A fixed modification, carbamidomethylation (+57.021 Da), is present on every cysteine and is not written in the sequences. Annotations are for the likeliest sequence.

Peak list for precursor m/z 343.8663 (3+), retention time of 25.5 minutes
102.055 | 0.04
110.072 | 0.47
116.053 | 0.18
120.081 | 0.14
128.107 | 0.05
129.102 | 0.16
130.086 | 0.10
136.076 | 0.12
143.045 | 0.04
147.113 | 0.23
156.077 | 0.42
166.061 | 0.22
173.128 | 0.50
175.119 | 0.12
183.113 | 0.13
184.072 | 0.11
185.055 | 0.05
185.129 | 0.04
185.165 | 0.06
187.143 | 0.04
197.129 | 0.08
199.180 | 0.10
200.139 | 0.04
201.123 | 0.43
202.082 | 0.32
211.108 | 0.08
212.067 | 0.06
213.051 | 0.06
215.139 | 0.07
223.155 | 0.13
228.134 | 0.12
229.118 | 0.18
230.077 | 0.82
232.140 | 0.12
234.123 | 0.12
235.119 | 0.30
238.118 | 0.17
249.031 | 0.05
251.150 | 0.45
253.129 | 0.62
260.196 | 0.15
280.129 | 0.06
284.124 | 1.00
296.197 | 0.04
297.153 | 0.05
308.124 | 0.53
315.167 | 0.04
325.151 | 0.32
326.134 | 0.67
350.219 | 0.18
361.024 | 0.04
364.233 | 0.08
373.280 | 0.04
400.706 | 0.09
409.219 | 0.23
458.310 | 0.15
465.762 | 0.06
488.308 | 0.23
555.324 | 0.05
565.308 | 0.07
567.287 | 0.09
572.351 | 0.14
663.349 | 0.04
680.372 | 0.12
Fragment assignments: y1 +H = 156.08 | y2 +P = 253.13 | y5 +SNL = 567.29 | y6 +L = 680.37 | y7++ +H = 409.22 | y8++ +I = 465.76 | b3 +VIH = 350.22 | y2-H2O = 235.12 | y6-NH3 = 663.35 | y7-NH3++ = 400.71 | a2 = 185.17 | Imm-H = 110.07
Best match: VIHLSNLPH - confident, 99%
PTMs: none; Formula: C47H76N14O12; Share of listed intensity explained: 22%; Cleavages seen: 6 of 8; Protein: Matrin-3 (MATR3, P43243); Location: 497-505; Neutral mass: 1028.577 Da

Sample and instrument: Organism of origin: Homo sapiens. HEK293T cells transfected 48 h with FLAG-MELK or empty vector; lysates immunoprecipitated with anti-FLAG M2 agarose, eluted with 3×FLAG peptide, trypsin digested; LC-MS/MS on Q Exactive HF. Sample conditions: strain: HEK293T; material: cell lysate; extract: anti-FLAG immunoprecipitate, 3×FLAG peptide eluate; time: 48 h after transfection. The protease here was trypsin. Recorded with HCD fragmentation (instrument: Q Exactive HF).